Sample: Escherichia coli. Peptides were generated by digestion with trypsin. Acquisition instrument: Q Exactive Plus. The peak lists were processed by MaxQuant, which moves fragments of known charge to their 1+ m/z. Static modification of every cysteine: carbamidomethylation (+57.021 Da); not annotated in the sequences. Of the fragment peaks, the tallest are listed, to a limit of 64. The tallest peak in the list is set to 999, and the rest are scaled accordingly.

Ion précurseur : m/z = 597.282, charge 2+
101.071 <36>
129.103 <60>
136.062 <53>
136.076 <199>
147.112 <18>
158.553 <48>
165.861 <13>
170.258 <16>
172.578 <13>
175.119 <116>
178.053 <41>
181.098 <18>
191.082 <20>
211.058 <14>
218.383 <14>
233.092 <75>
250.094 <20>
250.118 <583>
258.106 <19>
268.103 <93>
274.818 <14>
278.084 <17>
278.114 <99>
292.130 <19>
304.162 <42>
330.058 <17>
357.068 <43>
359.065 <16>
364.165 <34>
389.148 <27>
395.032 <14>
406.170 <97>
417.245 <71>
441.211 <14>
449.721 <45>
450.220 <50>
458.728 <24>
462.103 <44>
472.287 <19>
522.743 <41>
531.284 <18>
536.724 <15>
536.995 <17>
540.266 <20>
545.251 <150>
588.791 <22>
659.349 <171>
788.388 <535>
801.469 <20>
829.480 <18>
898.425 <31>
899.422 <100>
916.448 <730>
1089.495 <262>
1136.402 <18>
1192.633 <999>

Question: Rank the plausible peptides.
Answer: NYQEQNIER (confidence 99%)

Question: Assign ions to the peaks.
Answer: 916.448 is y7, 250.118 is a2, 788.388 is y6, 136.076 is imm(Y), 659.349 is y5, 175.119 is y1, 899.422 is y7-NH3, 278.114 is b2, 406.170 is b3, 417.245 is y3, 450.220 is y7-H2O 2+ iso1, 449.721 is y7-H2O 2+, 304.162 is y2, 101.071 is imm(Q), 389.148 is b3-NH3, 458.728 is y7 2+, 258.106 is internal-QE, 292.130 is internal-YQ, 531.284 is y4

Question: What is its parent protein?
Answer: Tyrosine-protein kinase wzc (wzc, Q8X7L9), residues 252 to 260.

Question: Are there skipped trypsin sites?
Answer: None were missed.

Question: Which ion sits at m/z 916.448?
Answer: The peak at m/z 916.448 is y7: the last 7 residues (QEQNIER), charge 1+.

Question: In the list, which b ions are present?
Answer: b2 and b3.